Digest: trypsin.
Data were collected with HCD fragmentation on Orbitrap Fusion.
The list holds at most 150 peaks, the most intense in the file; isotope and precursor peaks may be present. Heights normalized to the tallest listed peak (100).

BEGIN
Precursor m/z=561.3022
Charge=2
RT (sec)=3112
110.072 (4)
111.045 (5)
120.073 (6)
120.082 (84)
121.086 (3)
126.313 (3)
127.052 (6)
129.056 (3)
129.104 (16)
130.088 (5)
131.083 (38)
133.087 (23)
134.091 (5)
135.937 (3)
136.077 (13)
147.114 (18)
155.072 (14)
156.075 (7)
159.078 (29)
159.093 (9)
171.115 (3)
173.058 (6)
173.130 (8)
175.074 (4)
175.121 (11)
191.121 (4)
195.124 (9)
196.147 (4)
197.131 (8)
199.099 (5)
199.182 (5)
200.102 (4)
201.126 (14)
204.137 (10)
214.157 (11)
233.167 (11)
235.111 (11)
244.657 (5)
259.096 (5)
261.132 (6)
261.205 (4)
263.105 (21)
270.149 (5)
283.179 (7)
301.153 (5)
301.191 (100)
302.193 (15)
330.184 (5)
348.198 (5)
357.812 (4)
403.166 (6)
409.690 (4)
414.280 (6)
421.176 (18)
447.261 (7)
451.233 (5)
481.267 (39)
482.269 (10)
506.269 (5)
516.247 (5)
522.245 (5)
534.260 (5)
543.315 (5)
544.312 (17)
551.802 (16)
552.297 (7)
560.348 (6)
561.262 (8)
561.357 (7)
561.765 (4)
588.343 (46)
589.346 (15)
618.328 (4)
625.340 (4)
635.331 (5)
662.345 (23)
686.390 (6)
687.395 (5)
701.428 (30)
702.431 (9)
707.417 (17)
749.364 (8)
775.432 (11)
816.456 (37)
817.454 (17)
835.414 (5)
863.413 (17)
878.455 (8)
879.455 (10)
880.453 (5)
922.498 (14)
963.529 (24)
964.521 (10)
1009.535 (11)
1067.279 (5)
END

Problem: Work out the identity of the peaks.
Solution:
- y1+, 147.114
- y2+, 204.137
- y3+, 301.191
- y4+, 414.280
- y6+, 588.343
- y7+, 701.428
- y8+, 816.456
- y9+, 963.529
- b2+, 159.078
- b4+, 421.176
- b5+, 534.260
- y1-H2O+, 129.104
- y1-NH3+, 130.088
- y3-H2O+, 283.179
- b4-H2O+, 403.166
- b5-H2O+, 516.247
- a2+, 131.083
- a5+, 506.269
- parent-H2O++, 552.297
- int. IS-CO, 173.130
- int. SS, 175.074
- int. IS, 201.126
- int. FD-CO, 235.111
- int. FD, 263.105
- imm F, 120.082
- imm F isotope, 121.086
- y3+ isotope, 302.193
- y6+ isotope, 589.346
- y7+ isotope, 702.431
- y8+ isotope, 817.454

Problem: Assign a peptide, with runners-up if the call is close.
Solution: SAFDISSLPGK, 99%

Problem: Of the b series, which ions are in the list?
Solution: b2, b4 and b5.

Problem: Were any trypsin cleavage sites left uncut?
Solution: Zero.